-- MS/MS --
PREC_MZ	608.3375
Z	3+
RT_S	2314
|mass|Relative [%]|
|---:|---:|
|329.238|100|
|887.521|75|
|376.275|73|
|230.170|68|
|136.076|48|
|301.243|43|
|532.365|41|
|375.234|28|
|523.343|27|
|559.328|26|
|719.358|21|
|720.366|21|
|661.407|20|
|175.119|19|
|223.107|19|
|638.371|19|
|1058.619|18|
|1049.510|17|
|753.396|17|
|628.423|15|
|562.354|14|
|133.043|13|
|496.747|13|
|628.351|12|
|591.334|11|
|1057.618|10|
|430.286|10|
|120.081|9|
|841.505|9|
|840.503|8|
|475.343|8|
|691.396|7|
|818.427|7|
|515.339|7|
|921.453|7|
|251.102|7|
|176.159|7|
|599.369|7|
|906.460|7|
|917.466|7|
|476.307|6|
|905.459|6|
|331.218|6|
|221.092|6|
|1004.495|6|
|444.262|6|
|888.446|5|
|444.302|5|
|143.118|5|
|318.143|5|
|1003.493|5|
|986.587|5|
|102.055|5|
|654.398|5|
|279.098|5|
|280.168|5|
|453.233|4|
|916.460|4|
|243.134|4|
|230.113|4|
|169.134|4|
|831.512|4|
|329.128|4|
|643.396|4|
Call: [TMT6plex]-VFN[Deamidated]ESNAGLEGVK[TMT6plex]
Posterior probability: 99%
Modified residues: a TMT 6/10/11-plex tag on the N-terminus, deamidation on N3 and a TMT 6/10/11-plex tag on K13
Theoretical neutral mass: 1821.9878 Da
Precursor mass error: +1.6 ppm
Share of listed intensity explained: 42%
Bond coverage: 10 of 12
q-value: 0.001
Peak identities: b1 (329.238) | y1 (376.275) | cleaved tag (230.170) | a1 (301.243) | y3 (532.365) | y4 (661.407) | b8 (1049.510) | b3 (591.334) | F immonium (120.081) | y2 (475.343) | y3-NH3 (515.339) | b6 (921.453) | b2 (476.307) | E immonium (102.055) | y6 (831.512) | y4-H2O (643.396)

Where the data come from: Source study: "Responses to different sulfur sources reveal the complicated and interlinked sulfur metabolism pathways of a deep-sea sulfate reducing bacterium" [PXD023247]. The biological material was derived from Oceanidesulfovibrio marinus. Digestion of the proteins employed trypsin. These are HCD spectra acquired on Q Exactive Plus.